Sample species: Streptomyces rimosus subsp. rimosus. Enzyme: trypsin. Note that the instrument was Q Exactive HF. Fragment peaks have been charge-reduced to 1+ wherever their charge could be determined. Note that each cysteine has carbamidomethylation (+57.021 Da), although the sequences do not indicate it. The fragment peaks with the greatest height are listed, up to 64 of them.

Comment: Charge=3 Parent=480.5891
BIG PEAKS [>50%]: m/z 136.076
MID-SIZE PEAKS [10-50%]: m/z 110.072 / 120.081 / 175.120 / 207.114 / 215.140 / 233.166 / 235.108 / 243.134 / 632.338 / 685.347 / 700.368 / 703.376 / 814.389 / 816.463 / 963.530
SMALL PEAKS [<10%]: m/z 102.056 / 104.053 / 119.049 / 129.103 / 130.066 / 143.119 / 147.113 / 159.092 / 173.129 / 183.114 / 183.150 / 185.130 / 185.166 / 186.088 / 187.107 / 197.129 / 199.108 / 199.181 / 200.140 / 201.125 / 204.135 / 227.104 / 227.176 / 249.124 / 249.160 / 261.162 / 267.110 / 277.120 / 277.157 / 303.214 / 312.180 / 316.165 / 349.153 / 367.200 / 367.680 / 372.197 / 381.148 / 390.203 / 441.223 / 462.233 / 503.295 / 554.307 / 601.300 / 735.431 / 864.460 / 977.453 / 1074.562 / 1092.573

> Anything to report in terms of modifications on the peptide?
None to report.

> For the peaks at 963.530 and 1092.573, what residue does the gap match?
Taking the difference yields 129.043, in agreement with glutamate (E), residue mass 129.043.

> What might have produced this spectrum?
AYLEFLAEAEKR
Conf.: 99%

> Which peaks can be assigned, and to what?
102.06 = immonium E, 120.08 = immonium F, 136.08 = immonium Y, 175.12 = y1, 185.13 = internal LA, 207.11 = a2, 215.14 = internal LE-CO, 233.17 = internal FL-CO, 235.11 = b2, 243.13 = internal LE, 249.12 = internal EF-CO, 249.16 = internal YL-CO, 261.16 = internal FL, 277.12 = internal EF, 277.16 = internal YL, 303.21 = y2, 390.20 = internal LEF, 503.30 = y4, 632.34 = y5, 703.38 = y6, 816.46 = y7, 963.53 = y8, 1074.56 = y9-H2O, 1092.57 = y9

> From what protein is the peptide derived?
Threonine--tRNA ligase (thrS1, A0ABY3ZA50), residues 248 to 259.

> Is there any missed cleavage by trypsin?
Yes: after K11 (1 in all).

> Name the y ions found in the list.
y1, y2, y4, y5, y6, y7, y8 and y9.